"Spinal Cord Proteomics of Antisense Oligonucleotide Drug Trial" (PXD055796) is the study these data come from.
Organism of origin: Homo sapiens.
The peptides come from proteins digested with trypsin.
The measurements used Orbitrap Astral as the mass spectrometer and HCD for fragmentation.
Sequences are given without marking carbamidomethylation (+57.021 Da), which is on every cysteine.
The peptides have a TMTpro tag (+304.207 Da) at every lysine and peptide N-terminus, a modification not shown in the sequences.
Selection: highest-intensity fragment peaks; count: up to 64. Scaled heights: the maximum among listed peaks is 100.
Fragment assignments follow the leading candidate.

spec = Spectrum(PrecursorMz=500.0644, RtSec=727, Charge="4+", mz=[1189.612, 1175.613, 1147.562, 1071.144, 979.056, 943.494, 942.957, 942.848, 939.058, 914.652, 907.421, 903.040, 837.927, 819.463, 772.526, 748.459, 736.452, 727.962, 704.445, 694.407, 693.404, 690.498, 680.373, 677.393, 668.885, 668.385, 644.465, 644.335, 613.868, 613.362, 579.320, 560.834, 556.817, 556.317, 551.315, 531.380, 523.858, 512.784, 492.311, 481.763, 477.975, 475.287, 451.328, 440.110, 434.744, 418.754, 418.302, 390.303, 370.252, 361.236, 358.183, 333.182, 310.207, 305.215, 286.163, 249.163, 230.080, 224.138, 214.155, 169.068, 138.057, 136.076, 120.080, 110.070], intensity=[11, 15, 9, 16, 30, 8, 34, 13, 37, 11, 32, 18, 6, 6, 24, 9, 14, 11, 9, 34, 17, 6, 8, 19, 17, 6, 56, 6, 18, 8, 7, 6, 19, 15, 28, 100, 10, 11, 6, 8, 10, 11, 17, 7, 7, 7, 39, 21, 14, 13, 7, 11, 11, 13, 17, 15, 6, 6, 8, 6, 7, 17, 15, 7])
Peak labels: [(451.328, "y1 +K"), (361.236, "y3^2+ +NR"), (418.754, "y4^2+ +D"), (475.287, "y5^2+ +L"), (556.817, "y6^2+ +Y"), (613.362, "y7^2+ +L"), (677.393, "y8^2+ +Q"), (418.302, "b1 +L"), (531.380, "b2 +L"), (644.465, "b3 +L"), (772.526, "b4 +Q"), (704.445, "y3-NH3"), (819.463, "y4-NH3"), (668.385, "y8-H2O^2+"), (668.885, "y8-NH3^2+"), (390.303, "a1"), (136.076, "Imm-Y"), (305.215, "cleaved tag")]
Best match: LLLQLYLDNRK
ID confidence: 99%
Molecular formula: C80[13C]14H159N19[15N]4O23
Error: -2.3 ppm
Share of listed intensity explained: 40%
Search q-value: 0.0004
From protein: COMM domain-containing protein 2 (COMMD2, Q86X83)
Protein positions: 98-108
Neutral mass: 1996.228 Da
Order taken from the database: N9-R10